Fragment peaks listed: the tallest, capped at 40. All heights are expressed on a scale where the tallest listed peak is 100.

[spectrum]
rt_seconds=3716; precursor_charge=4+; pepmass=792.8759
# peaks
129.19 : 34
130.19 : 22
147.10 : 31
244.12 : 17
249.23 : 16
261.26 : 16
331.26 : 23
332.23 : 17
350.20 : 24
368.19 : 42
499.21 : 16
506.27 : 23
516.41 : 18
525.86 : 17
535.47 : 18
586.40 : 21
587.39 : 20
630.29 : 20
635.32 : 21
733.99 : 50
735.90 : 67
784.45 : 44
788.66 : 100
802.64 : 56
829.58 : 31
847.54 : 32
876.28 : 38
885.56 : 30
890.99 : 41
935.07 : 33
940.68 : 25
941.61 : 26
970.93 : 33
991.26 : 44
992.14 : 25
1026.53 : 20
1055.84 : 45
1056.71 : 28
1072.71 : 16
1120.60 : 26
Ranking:
- ETHMMGNEEETEFHGLRFPLSHLDALK [firm, 99%]
Modifications: none; Molecular formula: C138H210N38O44S2; Calculated monoisotopic mass: 3167.4805 Da; Precursor error: -1.9 ppm; Share of listed intensity explained: 52%; Bonds covered: 11 of 26; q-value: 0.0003; Source protein: Ribosomal oxygenase 2 (RIOX2, Q8IUF8); Protein's organism: Homo sapiens; Order not shown by the fragments: E1-H3, G6-E9, G15-D24, A25-L26
Labelled peaks:
129.19	y1-H2O
147.10	y1
331.26	y3
350.20	b3-H2O
368.19	b3
499.21	b4
535.47	y14+++
630.29	b5
733.99	y13++
788.66	parent-H2O++++
802.64	y14++
847.54	y22+++
876.28	y15++
890.99	y23+++
940.68	y16++
991.26	y17++
1055.84	y18++

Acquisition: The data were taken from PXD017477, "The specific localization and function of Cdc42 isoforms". The sample under study is from Homo sapiens. Experimental condition: strain: HEK; material: cell lysate; extract: GFP-Trap immunoprecipitation, on-bead trypsin/LysC digest; time: 2 days after transfection. Proteins were cut into peptides with trypsin. The mass spectrometer used was Orbitrap Fusion, with HCD as the fragmentation method. Fragment m/z values are accurate only to about 0.5.